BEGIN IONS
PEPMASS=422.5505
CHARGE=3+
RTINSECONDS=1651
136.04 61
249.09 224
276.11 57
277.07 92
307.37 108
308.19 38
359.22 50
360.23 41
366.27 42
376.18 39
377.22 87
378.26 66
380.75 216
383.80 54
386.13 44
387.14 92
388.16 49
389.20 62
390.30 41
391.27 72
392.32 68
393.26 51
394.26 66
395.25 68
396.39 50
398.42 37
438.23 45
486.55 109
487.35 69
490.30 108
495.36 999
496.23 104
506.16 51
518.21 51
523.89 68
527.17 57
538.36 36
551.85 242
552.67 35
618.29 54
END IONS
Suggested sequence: YINDNKLEEK
Estimated confidence: 99%
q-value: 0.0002; Taxon: Trypanosoma cruzi; Precursor neutral mass: 1264.630 Da; Order taken from the database: Y1-I2, N5-K6, L7-E8, E9-K10
Marked peaks: 249.09 a_2 | 276.11 y_2 | 277.07 b_2 | 380.75 y_6++ | 387.14 y_3-H2O | 391.27 b_3 | 438.23 y_7++ | 495.36 y_8++ | 506.16 b_4 | 518.21 y_4

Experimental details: Sampled organism(s): Trypanosoma cruzi Dm28c. Affinity-purified proteins were run into 4–12% NuPAGE gel, silver-stained, excised and digested in-gel with trypsin; peptides were analysed by nano LC-MS/MS on C18 with an Orbitrap (data-dependent CID). Conditions of this sample: strain: Dm28c; genotype: wild type. Digestion of the proteins employed trypsin. Instrument | LTQ Orbitrap XL ETD. MS2 resolution: low (0.5 m/z tolerance).